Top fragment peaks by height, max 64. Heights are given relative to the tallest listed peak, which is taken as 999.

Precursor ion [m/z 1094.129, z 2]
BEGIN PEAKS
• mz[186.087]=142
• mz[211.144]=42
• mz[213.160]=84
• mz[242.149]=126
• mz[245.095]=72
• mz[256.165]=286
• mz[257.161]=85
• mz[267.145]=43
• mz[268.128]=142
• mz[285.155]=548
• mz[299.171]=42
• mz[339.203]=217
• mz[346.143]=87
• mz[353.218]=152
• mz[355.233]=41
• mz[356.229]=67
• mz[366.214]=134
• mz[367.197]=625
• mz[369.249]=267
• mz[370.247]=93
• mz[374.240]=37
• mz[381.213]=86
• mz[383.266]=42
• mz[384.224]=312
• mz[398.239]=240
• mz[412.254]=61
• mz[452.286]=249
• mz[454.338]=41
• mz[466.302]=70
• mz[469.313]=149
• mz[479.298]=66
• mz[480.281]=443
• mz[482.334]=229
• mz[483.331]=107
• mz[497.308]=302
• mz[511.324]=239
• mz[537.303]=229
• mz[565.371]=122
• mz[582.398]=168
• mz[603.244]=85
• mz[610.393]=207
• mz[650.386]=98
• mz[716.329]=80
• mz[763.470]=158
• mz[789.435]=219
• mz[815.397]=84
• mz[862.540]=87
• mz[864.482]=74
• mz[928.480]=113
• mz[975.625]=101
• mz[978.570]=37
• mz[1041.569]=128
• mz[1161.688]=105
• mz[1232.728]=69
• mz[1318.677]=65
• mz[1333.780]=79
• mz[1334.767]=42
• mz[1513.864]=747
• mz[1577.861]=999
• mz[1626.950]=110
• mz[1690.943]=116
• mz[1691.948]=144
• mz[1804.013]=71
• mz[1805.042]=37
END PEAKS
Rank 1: QGVVLLPM(ox)TAGEIVLIYNLK
How sure: very high
Competing matches: -
Modifications: oxidation on M8
Chemical formula: C101H171N23O28S
Explained intensity: 73%
Cleavages seen: 14 of 19
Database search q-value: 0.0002
Organism: Candidatus Thiodictyon
Residues whose order the peaks leave open: Q1-G2, P7-M8, G11-E12, N18-K20
What each peak is:
* 374.240 = y3
* 537.303 = y4
* 650.386 = y5
* 763.470 = y6
* 862.540 = y7
* 975.625 = y8
* 1161.688 = y10
* 1232.728 = y11
* 1333.780 = y12
* 1577.861 = y14
* 789.435 = y14²⁺
* 1690.943 = y15
* 1804.013 = y16
* 186.087 = b2
* 285.155 = b3
* 384.224 = b4
* 497.308 = b5
* 610.393 = b6
* 356.229 = y3-H2O
* 1513.864 = y14-CH4SO
* 1626.950 = y15-CH4SO
* 267.145 = b3-H2O
* 268.128 = b3-NH3
* 366.214 = b4-H2O
* 367.197 = b4-NH3
* 479.298 = b5-H2O
* 480.281 = b5-NH3
* 257.161 = a3
* 469.313 = a5
* 582.398 = a6
* 211.144 = int. LP
* 213.160 = int. VL
* 245.095 = int. PM(ox)
* 256.165 = int. GVV
* 346.143 = int. PM(ox)T
* 369.249 = int. GVVL
* 603.244 = int. PM(ox)TAGE
* 1691.948 = y15 13C

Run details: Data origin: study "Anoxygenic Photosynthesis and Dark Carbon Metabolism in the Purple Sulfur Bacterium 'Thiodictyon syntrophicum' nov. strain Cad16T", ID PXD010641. Species: Candidatus Thiodictyon syntrophicum str. Cad16. The enzyme used for digestion was trypsin. Which instrument and fragmentation? Q Exactive and HCD.